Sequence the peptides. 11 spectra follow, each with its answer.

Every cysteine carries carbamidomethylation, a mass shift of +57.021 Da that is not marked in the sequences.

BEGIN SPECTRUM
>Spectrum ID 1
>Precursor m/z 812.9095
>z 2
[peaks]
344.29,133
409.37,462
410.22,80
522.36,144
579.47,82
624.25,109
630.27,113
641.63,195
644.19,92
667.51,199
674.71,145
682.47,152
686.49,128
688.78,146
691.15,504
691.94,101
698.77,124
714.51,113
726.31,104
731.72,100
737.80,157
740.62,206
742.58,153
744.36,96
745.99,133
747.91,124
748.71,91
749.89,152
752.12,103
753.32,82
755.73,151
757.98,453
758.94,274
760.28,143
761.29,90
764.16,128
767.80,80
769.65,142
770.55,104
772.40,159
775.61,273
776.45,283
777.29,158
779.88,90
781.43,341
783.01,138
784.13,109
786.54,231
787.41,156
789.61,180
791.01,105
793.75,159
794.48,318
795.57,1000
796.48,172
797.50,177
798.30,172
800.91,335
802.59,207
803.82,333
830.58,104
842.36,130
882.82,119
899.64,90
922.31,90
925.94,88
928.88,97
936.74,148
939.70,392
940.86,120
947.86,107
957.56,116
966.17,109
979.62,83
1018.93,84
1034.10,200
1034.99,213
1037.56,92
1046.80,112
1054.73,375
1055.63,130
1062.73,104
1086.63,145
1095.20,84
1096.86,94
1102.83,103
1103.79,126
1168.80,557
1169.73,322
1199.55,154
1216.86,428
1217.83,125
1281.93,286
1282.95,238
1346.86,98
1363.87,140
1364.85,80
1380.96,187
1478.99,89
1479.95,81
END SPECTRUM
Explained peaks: b3 (344.29) | y3 (409.37) | y3 iso1 (410.22) | y11^2 (641.63) | b6 (686.49) | y12^2 (691.15) | prec-18^2 (803.82) | y8 (939.70) | y8 iso1 (940.86) | y9 (1054.73) | y9 iso1 (1055.63) | b10 (1103.79) | y10 (1168.80) | y10 iso1 (1169.73) | b11 (1216.86) | b11 iso1 (1217.83) | y11 (1281.93) | y11 iso1 (1282.95) | b12-17 (1346.86) | b12 (1363.87) | b12 iso1 (1364.85) | y12 (1380.96) | b13 (1478.99) | b13 iso1 (1479.95)
Best match: MIVLNDGNM(+15.99)VIFDK (99%)
Elemental formula: C71H117N17O22S2
Error: +2.7 ppm
Explained intensity: 32%
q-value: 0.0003
Species: Selaginella moellendorffii

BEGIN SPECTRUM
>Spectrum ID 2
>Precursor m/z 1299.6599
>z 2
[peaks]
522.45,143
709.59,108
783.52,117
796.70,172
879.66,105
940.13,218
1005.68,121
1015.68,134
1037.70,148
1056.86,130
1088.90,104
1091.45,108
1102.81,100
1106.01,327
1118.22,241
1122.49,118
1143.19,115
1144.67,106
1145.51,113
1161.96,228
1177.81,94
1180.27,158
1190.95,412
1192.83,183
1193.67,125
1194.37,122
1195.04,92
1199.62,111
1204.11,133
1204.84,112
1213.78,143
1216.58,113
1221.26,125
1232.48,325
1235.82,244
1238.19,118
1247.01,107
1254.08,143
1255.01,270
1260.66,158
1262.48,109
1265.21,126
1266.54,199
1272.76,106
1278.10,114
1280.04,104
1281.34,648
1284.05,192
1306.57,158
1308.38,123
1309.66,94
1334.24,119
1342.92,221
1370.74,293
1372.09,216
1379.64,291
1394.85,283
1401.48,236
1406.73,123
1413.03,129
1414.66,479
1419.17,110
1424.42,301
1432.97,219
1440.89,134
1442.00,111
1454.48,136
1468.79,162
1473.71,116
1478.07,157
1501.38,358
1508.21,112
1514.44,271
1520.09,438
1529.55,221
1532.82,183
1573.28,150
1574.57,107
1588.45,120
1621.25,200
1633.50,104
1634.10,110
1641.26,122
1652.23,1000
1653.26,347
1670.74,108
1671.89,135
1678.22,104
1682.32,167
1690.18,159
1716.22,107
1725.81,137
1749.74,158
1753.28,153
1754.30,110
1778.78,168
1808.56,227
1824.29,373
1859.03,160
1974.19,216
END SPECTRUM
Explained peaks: y7 (796.70) | y9 (1056.86) | y12 (1342.92) | b13 (1372.09) | y15-18 (1634.10) | y15 (1652.23) | y15 iso1 (1653.26) | b16 (1690.18) | y16 (1753.28) | y16 iso1 (1754.30) | y17 (1824.29)
Best match: ELEGAFQATPLVDGNFIFQSVTSK (90%)
Elemental formula: C118H180N28O38
Error: +1.5 ppm
Explained intensity: 16%
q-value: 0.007
Species: Selaginella moellendorffii

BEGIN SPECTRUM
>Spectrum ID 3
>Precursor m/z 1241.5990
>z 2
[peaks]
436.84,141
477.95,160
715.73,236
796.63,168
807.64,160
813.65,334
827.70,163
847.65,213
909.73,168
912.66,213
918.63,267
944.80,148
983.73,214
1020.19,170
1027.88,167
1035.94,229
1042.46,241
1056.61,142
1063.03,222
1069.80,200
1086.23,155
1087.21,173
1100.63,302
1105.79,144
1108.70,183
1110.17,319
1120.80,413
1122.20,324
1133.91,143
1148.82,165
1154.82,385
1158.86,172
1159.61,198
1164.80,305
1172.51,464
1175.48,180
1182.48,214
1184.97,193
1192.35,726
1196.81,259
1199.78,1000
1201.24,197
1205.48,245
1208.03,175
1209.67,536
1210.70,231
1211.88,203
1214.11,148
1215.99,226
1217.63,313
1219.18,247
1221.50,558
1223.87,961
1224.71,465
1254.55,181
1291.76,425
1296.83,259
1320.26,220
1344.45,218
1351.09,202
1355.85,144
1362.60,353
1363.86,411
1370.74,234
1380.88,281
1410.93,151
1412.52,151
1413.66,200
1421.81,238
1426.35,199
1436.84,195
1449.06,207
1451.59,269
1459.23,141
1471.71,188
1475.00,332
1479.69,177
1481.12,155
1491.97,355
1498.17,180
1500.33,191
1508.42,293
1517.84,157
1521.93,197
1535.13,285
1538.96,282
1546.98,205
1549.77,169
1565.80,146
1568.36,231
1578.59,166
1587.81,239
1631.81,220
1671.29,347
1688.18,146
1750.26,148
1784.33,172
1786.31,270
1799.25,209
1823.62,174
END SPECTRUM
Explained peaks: b8-17 (796.63) | b8 (813.65) | y7 (847.65) | y8 (918.63) | y10 (1120.80) | y22^2 (1184.97) | y12-17 (1363.86) | y12 (1380.88) | y14-17 (1521.93) | y14 (1538.96) | b15-18 (1546.98)
Best match: NAWSVAAIMSAIM(+15.99)TTATIQDNEK (90%)
Elemental formula: C105H172N28O37S2
Error: -1.8 ppm
Explained intensity: 12%
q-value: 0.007
Species: Selaginella moellendorffii

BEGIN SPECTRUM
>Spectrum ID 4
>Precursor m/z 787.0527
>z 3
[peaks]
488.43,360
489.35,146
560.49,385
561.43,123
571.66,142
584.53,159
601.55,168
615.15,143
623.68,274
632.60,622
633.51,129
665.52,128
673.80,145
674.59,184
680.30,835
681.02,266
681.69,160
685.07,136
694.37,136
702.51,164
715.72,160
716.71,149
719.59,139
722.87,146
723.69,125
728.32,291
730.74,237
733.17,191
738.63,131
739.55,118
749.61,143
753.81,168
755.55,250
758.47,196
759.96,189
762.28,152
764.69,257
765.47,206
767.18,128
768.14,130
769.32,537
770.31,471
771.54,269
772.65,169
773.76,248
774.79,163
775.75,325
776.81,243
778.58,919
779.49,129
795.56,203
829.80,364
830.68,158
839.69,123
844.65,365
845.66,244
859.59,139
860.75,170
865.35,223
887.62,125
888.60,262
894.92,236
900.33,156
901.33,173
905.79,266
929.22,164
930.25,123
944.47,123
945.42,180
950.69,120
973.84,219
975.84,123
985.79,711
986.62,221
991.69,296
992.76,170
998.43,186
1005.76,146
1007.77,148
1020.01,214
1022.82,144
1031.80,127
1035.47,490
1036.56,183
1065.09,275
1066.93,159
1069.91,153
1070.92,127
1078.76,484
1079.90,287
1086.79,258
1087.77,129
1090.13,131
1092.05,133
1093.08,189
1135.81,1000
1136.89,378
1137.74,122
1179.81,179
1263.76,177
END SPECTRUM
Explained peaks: y6 (560.49) | y6 iso1 (561.43) | y13^2 (571.66) | y14^2 (615.15) | y8 (702.51) | b9 or b16^2 (758.47) | y9 (773.76) | b18^2 (829.80) | y10 (844.65) | y10 iso1 (845.66) | b21^2 (929.22) | b22^2 (985.79) | y23^2 (1022.82) | b23^2 (1035.47) | b24^2 (1078.76)
Best match: SIDGGAAADFPESPEAAAAAGLVSGK (99%)
Elemental formula: C101H159N27O38
Error: +1.0 ppm
Explained intensity: 19%
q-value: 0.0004

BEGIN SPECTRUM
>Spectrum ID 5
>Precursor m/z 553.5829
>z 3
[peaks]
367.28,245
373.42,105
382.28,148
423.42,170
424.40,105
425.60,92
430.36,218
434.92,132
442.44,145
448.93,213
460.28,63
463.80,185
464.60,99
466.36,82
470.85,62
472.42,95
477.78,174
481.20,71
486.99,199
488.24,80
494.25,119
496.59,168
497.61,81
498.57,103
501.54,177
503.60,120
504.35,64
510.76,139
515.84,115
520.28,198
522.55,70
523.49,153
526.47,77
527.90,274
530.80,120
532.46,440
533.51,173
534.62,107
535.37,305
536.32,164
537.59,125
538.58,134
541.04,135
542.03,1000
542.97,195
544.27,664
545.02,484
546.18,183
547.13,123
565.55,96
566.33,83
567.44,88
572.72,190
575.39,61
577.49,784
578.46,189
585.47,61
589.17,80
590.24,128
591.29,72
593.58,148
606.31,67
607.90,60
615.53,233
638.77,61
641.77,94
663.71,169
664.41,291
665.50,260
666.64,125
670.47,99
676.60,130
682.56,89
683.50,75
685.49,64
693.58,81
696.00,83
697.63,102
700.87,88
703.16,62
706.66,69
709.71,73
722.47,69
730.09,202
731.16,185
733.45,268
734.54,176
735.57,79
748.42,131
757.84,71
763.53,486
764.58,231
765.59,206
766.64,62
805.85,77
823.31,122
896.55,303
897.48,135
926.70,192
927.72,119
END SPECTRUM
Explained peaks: b6^2 (367.28) | y4 (430.36) | b7^2 (448.93) | y8^2 (537.59) | b8^2 (542.03) | y5 (577.49) | y5 iso1 (578.46) | b9^2 (615.53) | b6 (733.45) | y6 (763.53) | y6 iso1 (764.58) | b7 (896.55) | b7 iso1 (897.48) | y7 (926.70) | y7 iso1 (927.72)
Best match: HEFGDM(+15.99)YWFPSVK (90%)
Elemental formula: C79H103N17O21S
Error: +2.0 ppm
Explained intensity: 29%
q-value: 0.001
Species: Selaginella moellendorffii

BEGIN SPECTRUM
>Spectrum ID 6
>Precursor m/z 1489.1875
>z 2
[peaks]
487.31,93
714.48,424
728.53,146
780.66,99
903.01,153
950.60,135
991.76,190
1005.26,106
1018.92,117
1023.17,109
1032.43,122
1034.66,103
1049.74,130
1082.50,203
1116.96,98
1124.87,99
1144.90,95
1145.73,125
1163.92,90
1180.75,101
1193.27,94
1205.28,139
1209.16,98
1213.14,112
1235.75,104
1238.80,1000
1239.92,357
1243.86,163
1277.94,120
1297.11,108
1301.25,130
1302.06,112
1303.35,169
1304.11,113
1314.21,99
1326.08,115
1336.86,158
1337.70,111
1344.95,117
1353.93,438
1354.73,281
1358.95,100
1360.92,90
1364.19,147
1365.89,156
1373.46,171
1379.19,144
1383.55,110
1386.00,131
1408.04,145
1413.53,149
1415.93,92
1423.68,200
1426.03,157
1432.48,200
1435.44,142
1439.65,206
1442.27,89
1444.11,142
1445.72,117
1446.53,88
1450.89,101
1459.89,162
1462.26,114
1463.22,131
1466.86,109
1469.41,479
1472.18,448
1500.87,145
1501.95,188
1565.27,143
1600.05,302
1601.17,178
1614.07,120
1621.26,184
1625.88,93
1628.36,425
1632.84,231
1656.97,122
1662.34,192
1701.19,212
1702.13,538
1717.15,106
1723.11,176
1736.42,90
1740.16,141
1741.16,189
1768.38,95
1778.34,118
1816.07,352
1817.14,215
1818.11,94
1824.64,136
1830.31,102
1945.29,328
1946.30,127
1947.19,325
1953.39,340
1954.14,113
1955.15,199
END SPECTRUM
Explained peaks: y9 (1018.92) | b10-18 (1144.90) | b10-17 (1145.73) | y11 (1238.80) | y11 iso1 (1239.92) | b11 (1277.94) | y12-17 (1336.86) | y12-17 iso1 (1337.70) | y12 (1353.93) | y12 iso1 (1354.73) | b12-18 (1360.92) | b13-18 (1459.89) | y13 (1500.87) | y14 (1600.05) | y14 iso1 (1601.17) | y15 (1701.19) | b15-17 (1723.11) | b15 (1740.16) | b15 iso1 (1741.16) | y16 (1816.07) | y16 iso1 (1817.14) | y17 (1945.29) | y17 iso1 (1946.30)
Best match: QFVSTWLGNEDTVFDGYSNALEGWNK (90%)
Elemental formula: C135H189N33O44
Error: +1.3 ppm
Explained intensity: 31%
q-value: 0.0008
Species: Selaginella moellendorffii

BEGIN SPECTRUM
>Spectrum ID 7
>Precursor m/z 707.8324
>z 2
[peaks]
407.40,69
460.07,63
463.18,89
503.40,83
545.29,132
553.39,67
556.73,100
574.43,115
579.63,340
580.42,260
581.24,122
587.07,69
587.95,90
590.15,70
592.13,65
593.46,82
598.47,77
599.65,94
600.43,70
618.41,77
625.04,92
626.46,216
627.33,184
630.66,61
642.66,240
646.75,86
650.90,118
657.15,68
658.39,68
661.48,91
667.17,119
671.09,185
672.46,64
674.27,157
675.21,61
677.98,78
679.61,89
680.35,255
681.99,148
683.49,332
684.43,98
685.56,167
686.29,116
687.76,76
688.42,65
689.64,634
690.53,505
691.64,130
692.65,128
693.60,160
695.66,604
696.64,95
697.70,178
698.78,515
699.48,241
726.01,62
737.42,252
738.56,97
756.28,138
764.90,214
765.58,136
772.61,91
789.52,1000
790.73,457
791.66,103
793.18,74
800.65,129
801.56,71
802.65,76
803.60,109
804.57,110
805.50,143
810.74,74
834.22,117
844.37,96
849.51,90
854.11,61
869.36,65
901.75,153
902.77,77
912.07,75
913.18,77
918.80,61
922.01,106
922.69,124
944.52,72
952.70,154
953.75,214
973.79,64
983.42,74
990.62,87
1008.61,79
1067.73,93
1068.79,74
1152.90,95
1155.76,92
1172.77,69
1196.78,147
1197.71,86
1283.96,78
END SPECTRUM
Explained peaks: y3 (407.40) | b4 (463.18) | a5 (598.47) | b5 (626.46) | y11^2 (642.66) | prec-18^2 (698.78) | y7-17 (772.61) | y7 (789.52) | y8 (952.70) | b9-18 (990.62) | b9 (1008.61) | y9 (1067.73) | y9 iso1 (1068.79) | b10 (1155.76) | y10 (1196.78) | y10 iso1 (1197.71)
Best match: MSEDYPDAVFLK (99%)
Elemental formula: C64H95N13O21S
Error: +1.2 ppm
Explained intensity: 21%
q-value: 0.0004
Species: Selaginella moellendorffii

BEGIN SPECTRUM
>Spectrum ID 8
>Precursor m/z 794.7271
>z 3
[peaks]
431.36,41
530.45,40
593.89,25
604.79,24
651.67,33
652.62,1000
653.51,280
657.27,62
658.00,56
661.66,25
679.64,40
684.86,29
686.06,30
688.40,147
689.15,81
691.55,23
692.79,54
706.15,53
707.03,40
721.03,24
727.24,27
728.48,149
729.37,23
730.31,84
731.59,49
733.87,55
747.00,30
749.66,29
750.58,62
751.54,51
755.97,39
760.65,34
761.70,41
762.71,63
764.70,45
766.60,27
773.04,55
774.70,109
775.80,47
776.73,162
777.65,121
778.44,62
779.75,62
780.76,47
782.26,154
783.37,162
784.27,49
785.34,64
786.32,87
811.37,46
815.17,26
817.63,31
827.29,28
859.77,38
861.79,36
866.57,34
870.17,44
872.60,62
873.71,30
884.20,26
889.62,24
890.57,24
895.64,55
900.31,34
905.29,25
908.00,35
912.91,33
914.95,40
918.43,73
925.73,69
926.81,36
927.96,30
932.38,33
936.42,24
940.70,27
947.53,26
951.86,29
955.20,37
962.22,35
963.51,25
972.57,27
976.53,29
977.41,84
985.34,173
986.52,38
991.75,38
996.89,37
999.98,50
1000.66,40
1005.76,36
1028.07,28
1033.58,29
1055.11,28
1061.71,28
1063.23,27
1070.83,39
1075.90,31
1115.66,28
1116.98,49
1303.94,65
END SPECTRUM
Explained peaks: b15-18^2 (782.26) | y7-18 (783.37) | b9 (900.31) | y9 (985.34) | y9 iso1 (986.52)
Best match: TQATAANELVDPWLATYADFGK (85%) / something unlisted (15%)
Elemental formula: C108H160N26O35
Error: +2.3 ppm
Explained intensity: 9%
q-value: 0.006
Species: Selaginella moellendorffii

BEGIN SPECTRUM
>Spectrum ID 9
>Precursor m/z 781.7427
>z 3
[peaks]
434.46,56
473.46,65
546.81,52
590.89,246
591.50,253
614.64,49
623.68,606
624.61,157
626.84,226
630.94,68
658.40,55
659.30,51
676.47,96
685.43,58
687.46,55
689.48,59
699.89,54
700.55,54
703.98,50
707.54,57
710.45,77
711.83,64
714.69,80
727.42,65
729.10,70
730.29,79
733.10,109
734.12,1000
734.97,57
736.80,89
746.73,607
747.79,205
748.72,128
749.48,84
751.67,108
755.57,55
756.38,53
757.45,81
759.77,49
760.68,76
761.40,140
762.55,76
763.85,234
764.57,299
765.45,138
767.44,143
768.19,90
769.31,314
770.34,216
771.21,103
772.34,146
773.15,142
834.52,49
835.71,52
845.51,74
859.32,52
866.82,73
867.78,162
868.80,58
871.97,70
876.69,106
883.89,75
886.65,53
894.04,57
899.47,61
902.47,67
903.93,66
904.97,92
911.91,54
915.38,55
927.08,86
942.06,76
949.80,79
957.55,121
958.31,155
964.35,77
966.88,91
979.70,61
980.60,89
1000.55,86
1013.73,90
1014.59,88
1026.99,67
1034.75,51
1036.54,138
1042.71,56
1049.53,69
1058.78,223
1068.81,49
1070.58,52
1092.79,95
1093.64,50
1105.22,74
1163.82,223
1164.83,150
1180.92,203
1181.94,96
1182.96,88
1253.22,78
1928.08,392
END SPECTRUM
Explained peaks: y8^2 (434.46) | y4 (473.46) | y11^2 (590.89) | y12^2 (626.84) | b13^2 (630.94) | b6-18 (689.48) | b6 (707.54) | b7 (764.57) | b7 iso1 (765.45) | y8 (867.78) | y8 iso1 (868.80) | y18^2 (876.69) | b19-18^2 (927.08) | b11 (1092.79) | b11 iso1 (1093.64) | b12 or y11-17 (1163.82) | y11 (1180.92) | y11 iso1 (1181.94)
Best match: DIYEADGGSAIAPSEPLALLVNK (90%)
Elemental formula: C104H167N25O36
Error: +2.4 ppm
Explained intensity: 19%
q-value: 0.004

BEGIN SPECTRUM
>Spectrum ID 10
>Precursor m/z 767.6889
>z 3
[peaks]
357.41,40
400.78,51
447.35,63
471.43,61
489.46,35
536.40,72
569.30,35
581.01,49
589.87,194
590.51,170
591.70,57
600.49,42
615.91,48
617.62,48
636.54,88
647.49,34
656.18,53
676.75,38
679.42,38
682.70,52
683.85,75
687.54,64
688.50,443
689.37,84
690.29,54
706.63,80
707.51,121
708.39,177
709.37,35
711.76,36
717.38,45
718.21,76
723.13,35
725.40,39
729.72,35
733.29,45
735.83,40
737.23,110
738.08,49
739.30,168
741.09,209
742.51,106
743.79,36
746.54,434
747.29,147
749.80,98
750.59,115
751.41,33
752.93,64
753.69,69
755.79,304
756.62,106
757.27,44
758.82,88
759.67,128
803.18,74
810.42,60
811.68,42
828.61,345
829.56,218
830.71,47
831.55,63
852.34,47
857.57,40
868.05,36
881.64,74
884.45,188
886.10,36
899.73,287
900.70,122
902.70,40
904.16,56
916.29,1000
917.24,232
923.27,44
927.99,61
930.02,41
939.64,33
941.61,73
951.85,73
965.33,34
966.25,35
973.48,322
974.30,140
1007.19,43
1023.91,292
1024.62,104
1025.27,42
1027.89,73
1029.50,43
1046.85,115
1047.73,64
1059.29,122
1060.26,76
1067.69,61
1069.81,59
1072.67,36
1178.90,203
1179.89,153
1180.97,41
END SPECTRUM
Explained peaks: y18^3 (706.63) | y12^2 or b13^2 (746.54) | y15^2 (916.29) | y17^2 (1023.91) | y18^2 (1059.29)
Best match: SPATNPELNM(+15.99)YWADATM(+15.99)TKK (98%)
Elemental formula: C99H153N25O34S2
Error: -0.2 ppm
Explained intensity: 18%
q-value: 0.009

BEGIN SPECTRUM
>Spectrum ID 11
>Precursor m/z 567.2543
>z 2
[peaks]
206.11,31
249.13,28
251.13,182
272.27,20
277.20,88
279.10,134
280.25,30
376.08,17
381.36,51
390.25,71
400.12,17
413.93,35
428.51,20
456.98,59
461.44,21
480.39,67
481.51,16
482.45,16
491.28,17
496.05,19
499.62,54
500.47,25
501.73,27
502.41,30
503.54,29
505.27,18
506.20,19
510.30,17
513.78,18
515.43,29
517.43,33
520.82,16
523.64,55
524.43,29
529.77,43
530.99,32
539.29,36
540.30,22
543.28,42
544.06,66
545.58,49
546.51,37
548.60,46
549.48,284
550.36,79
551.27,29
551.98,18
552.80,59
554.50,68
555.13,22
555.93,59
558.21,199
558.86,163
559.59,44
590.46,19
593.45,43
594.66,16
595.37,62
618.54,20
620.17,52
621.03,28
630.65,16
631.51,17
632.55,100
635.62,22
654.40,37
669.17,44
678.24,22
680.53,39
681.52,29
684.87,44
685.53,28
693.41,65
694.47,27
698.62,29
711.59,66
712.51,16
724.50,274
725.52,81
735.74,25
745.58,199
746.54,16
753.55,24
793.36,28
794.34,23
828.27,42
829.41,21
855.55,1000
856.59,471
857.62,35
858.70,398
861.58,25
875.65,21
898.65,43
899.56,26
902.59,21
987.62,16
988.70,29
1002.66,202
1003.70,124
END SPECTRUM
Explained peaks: a2 (251.13) | y2-17 (277.20) | b2 (279.10) | y3 (381.36) | y4 (480.39) | y4 iso1 (481.51) | b4 (539.29) | prec-18^2 (558.21) | y5 (595.37) | b5 (654.40) | y6 (724.50) | y6 iso1 (725.52) | b6 (753.55) | y7 (855.55) | y7 iso1 (856.59) | y8 (1002.66) | y8 iso1 (1003.70)
Best match: MFMEDVSFK (99%)
Elemental formula: C51H76N10O15S2
Error: +0.7 ppm
Explained intensity: 45%
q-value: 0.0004

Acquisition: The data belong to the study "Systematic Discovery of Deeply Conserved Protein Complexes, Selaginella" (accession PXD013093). The biological material was derived from Selaginella moellendorffii. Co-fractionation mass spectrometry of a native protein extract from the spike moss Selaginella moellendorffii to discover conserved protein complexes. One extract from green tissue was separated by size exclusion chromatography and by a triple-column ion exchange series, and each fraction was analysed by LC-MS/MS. Proteolytic enzyme: trypsin. What were the spectra measured on? Orbitrap Fusion Lumos. The fragment scans are low resolution (about ±0.5 m/z).